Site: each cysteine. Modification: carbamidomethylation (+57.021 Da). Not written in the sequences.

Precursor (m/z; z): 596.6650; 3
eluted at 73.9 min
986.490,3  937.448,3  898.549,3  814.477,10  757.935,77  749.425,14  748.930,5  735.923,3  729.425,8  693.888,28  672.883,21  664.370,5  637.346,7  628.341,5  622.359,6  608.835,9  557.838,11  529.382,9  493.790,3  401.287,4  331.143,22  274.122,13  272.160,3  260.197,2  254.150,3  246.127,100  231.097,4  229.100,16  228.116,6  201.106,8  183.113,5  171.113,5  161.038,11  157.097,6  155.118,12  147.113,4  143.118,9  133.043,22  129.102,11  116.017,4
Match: CLGLTEAQTRELRLK
Reliability: almost certain, 99%
Mods: only the fixed ones
Elemental formula: C75H134N24O24S
Theoretical neutral mass: 1786.9724 Da
Precursor error: +0.5 ppm
Matched intensity: 73%
Bond coverage: 9 of 14
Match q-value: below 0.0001
Protein match: Carbamoyl-phosphate synthase [ammonia], mitochondrial (Cps1, Q8C196)
Position in protein: 920-934
Observed mass: 1786.973 Da
Residues the ladder does not order: A7-E11, L12-R13
Annotated peaks: 246.13 -> a2 | 757.94 -> y13++ | 133.04 -> a1 | 331.14 -> b3 | 672.88 -> y11++ | 749.43 -> y13-NH3++ | 274.12 -> b2 | 557.84 -> y9++ | 129.10 -> y1-H2O | 814.48 -> y14++ | 529.38 -> y4 | 143.12 -> int(LG-CO) | 729.43 -> y12++ | 622.36 -> y10++ | 748.93 -> y13-H2O++ | 171.11 -> int(LG) | 664.37 -> y11-NH3++ | 231.10 -> int(TE) | 147.11 -> y1 | 898.55 -> y7-NH3 | 272.16 -> int(GLT) | 254.15 -> int(GLT-H2O) | 260.20 -> y2

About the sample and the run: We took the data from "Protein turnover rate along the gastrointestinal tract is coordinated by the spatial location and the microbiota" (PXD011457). The analysed material came from Mus musculus. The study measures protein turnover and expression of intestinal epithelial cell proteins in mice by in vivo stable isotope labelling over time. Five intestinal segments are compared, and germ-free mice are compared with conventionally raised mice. Recorded for this sample: fraction: SAX fraction pH 11. Digestion of the proteins employed trypsin. Frag. method: HCD.